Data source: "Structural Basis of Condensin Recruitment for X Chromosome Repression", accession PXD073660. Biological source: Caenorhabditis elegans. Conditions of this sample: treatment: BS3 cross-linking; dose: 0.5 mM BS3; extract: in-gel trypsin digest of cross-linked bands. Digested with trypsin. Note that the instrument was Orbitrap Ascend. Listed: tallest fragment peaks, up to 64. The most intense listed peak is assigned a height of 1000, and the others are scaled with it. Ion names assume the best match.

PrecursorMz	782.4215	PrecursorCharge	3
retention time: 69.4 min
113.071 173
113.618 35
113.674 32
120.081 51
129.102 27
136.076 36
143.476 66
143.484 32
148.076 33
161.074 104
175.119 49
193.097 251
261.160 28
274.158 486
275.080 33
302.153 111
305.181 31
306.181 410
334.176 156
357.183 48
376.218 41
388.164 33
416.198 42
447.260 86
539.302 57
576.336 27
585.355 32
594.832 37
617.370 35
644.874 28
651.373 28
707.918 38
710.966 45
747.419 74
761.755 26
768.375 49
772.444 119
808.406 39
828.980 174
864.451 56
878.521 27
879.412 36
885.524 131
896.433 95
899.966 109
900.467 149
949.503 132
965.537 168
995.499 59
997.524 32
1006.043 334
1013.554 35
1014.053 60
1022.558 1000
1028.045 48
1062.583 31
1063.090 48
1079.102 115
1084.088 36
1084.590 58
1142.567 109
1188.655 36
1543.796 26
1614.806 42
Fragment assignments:
ion	m/z
y3 +GTK	305.18
y4 +A	376.22
y6 +TV	576.34
y11	1188.66
y11^2	594.83
y12^2 +L	651.37
y13^2 +L	707.92
y14^2 +E	772.44
y15^2 +L	828.98
y16^2 +L	885.52
y17^2 +C(+57.02)	965.54
y18^2 +N	1022.56
y19^2 +I	1079.10
b2 +(+57.02)-MI	302.15
b3 +N	416.20
y1-H2O	129.10
y18-H2O^2	1013.55
y18-NH3^2	1014.05
a1	161.07
a2	274.16
internal NC(+57.02)	275.08
internal INC(+57.02)	388.16
Potential peptides:
#1 (+57.02)-MINC(+57.02)LLELLELRVDTVAGTK, probability 0.70
#2 M(+57.02)INC(+57.02)LLELLELRVDTVAGTK, probability 0.20
Taxon: Caenorhabditis elegans | Precursor neutral mass: 2344.243 Da